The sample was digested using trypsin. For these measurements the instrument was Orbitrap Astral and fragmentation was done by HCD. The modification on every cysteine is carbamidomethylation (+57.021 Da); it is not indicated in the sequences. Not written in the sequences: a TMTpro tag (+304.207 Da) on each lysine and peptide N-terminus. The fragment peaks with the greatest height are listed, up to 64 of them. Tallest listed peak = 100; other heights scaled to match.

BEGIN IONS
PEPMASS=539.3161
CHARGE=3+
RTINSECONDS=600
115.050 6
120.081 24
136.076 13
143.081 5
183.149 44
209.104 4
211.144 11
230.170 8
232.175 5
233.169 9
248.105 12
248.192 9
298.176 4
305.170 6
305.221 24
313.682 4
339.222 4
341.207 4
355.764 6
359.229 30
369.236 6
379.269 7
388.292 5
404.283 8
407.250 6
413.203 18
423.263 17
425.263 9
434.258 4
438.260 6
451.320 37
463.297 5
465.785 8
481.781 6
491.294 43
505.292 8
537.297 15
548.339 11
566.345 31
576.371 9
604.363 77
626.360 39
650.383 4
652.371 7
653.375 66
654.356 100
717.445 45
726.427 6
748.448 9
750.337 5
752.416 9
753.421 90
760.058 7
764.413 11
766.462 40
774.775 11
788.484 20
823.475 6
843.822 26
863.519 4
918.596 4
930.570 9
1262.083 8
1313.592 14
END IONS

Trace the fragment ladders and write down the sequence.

The precursor sits at m/z 539.3161 with charge 3+, so the neutral mass is 1614.926 Da.

With water plus a proton (19.018) as the starting point, the y ladder from the C-terminus reads:
y1 451.320: +432.302 = K(+304.21)
y2 566.345: +115.025 = D
y3 653.375: +87.030 = S
y4 766.462: +113.087 = L/I
y5 863.519: +97.057 = P
End of the y ladder to MH+: 752.41 = an open gap

b ions: N-terminus first, starting mass one proton (1.007):
b1 491.294: +490.287 = W with the terminal +304.21
b2 654.356: +163.062 = Y
b3 753.421: +99.065 = V

Matched to WYVPLSDK, 1614.927 Da calc. The masses do not tell L from I, so that choice is not read from the ladders.

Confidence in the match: very strong, 99%
Explained peaks: 136.076 (Y immonium) | 183.149 (internal PL-CO) | 211.144 (internal PL) | 298.176 (internal PLS) | 413.203 (internal PLSD) | 451.320 (y1) | 463.297 (a1) | 491.294 (b1) | 548.339 (y2-H2O) | 566.345 (y2) | 626.360 (a2) | 653.375 (y3) | 654.356 (b2) | 748.448 (y4-H2O) | 753.421 (b3) | 766.462 (y4) | 863.519 (y5)